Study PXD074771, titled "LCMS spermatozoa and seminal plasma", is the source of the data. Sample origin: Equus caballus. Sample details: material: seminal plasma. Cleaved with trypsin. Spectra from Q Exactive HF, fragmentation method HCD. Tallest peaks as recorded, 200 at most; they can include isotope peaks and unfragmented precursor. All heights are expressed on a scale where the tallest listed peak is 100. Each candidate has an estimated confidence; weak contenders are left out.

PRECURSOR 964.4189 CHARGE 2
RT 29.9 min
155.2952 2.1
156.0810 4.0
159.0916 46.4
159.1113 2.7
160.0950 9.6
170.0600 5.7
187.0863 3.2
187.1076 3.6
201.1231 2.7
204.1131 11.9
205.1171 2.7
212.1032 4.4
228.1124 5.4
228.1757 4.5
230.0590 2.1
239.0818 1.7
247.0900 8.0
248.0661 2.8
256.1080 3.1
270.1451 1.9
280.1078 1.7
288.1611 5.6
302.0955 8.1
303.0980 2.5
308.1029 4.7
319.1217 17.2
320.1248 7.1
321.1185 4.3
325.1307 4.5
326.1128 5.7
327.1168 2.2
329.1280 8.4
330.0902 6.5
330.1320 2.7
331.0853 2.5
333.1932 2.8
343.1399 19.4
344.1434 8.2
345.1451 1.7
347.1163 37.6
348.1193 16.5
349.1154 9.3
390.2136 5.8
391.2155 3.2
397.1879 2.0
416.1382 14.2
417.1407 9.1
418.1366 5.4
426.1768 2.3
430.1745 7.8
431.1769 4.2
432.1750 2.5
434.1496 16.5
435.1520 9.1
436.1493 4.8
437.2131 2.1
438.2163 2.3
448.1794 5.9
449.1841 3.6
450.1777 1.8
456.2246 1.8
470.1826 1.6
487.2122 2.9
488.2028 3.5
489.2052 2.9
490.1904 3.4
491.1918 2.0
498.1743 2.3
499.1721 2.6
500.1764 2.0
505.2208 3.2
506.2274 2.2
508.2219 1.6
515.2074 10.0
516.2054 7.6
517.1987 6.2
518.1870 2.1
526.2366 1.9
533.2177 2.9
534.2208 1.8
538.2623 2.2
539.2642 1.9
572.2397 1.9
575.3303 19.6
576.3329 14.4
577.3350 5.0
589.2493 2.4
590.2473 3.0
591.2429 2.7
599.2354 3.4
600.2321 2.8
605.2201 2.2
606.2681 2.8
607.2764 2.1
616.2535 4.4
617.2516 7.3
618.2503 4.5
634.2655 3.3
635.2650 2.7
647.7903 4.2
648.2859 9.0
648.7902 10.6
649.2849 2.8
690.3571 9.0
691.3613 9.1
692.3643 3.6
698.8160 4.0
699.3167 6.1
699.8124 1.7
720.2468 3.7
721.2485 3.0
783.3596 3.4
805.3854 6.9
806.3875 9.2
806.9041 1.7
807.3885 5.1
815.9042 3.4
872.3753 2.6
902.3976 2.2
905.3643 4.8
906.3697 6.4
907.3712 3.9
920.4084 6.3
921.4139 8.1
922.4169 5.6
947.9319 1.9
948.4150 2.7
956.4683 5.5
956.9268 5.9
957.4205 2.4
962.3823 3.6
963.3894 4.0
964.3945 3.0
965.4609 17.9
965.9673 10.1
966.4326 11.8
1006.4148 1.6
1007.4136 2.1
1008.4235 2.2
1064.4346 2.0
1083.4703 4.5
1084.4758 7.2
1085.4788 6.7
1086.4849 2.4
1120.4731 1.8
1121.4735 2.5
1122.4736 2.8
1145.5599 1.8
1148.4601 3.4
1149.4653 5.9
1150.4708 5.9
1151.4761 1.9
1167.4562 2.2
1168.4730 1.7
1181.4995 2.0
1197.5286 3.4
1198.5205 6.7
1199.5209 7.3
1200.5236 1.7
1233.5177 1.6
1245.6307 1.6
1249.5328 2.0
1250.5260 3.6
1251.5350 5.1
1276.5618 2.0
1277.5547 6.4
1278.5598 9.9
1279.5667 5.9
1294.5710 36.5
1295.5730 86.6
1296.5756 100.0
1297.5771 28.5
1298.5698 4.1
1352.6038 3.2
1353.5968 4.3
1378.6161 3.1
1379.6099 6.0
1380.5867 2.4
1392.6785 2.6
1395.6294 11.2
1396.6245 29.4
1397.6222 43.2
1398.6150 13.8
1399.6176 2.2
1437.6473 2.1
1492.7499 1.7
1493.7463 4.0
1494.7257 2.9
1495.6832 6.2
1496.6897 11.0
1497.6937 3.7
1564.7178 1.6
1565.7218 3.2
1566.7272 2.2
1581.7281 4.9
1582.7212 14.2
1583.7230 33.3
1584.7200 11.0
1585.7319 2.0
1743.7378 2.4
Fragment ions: imm. W = 159.0916 | b_2 = 347.1163 | y_10 = 1294.5710 | y_4 = 575.3303 | a_2 = 319.1217 | b_3 = 434.1496 | b_2 isotope = 348.1193 | y_4 isotope = 576.3329 | b_3-H2O = 416.1382 | y_11 = 1395.6294 | b_4-H2O = 515.2074 | y_10-NH3 isotope = 1278.5598 | imm. W isotope = 160.0950 | b_3 isotope = 435.1520 | y_5 = 690.3571 | a_2 isotope = 320.1248 | y_6 = 805.3854 | y_10-NH3 = 1277.5547 | y_7 = 920.4084 | y_10-NH3 2nd isotope = 1279.5667 | y_3 = 390.2136 | y_4 2nd isotope = 577.3350 | y_13 = 1581.7281 | y_8 = 1083.4703 | b_5-H2O = 616.2535 | y_10++ = 647.7903 | internal PNYDDD = 720.2468 | y_9 = 1197.5286 | internal PNYD = 490.1904 | b_5 = 634.2655 | y_3 isotope = 391.2155 | a_4 = 505.2208 | internal PNYDDD isotope = 721.2485 | b_4 = 533.2177 | y_2 = 333.1932 | a_5 = 606.2681 | b_5 isotope = 635.2650 | y_7-H2O = 902.3976 | internal PNYDD = 605.2201 | a_4 isotope = 506.2274 | b_8 = 1008.4235 | a_5 isotope = 607.2764 | y_10-H2O = 1276.5618 | internal PNYD isotope = 491.1918 | b_4 isotope = 534.2208
ID: WC[Carbamidomethyl]SVTPNYDDDK[Carbamidomethyl]GWK [90%]
Modified residues: carbamidomethylation on C2 and carbamidomethylation on K12; Chemical formula: C85H118N22O28S; Calculated monoisotopic mass: 1926.8207 Da; Intensity explained: 28%; Backbone bonds with an ion: 12 of 14; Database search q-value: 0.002; Species: Equus caballus; Precursor neutral mass: 1926.823 Da; Stretches of unproven order: W1-C2, W14-K15